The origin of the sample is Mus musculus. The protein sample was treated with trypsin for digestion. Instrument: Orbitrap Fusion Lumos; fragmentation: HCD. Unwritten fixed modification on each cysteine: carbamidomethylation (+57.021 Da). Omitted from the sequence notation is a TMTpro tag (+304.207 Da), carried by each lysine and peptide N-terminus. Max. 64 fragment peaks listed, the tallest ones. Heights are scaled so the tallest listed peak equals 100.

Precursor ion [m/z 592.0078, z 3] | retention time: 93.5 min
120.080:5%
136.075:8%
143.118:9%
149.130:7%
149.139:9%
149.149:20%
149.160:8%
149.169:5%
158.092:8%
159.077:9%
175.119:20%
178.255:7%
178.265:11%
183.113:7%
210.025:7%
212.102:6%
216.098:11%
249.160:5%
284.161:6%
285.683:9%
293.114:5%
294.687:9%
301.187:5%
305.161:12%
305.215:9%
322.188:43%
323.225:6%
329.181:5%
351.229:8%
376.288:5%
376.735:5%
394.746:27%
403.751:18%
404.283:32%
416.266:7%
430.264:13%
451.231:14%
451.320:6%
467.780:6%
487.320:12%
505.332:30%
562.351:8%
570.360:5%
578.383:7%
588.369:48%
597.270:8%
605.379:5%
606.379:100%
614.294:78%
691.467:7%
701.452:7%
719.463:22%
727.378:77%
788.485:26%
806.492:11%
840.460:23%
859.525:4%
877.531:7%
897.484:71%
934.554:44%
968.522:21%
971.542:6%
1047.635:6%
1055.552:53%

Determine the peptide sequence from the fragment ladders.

The precursor has m/z 592.0078 and charge 3+, which gives a neutral mass of 1773.002 Da.

y series | from C-terminus | start H2O + H+ (19.018):
y1 175.119: +156.101 = R
y2 322.188: +147.069 = F
y3 451.231: +129.043 = E
y4 614.294: +163.063 = Y
y5 727.378: +113.084 = L/I
y6 840.460: +113.082 = L/I
y7 897.484: +57.024 = G
y8 968.522: +71.038 = A
y9 1055.552: +87.030 = S
From the last y ion to the whole peptide (MH+): 718.46 = a gap that this step does not resolve

b-ion ladder, read starting at the N-terminus, from a single proton (1.007):
b1 404.283: +403.276 = V with the terminal +304.21
b2 505.332: +101.049 = T
b3 606.379: +101.047 = T
b4 719.463: +113.084 = L/I
b5 806.492: +87.029 = S
b6 877.531: +71.039 = A
b7 934.554: +57.023 = G
b8 1047.635: +113.081 = L/I

The peptide VTTISAGLIYEFR is the match, with a theoretical mass of 1773.000 Da. Telling L from I takes more than these masses.

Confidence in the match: secure, 99%
Fragment matches:
b3: 606.379
y4: 614.294
y5: 727.378
y7: 897.484
y9: 1055.552
b3-H2O: 588.369
b7: 934.554
y2: 322.188
b1: 404.283
b2: 505.332
b5-H2O: 788.485
y6: 840.460
b4: 719.463
y8: 968.522
y1: 175.119
y3: 451.231
y2-NH3: 305.161
b2-H2O: 487.320
int. SAG: 216.098
b5: 806.492
int. SA: 159.077
tag ion: 305.215
y4-NH3: 597.270
Imm-Y: 136.075
y1-NH3: 158.092
b4-H2O: 701.452
a4: 691.467
b6: 877.531
a3: 578.383
b8: 1047.635
int. ISAG: 329.181
a1: 376.288
Imm-F: 120.080
int. YE: 293.114
b6-H2O: 859.525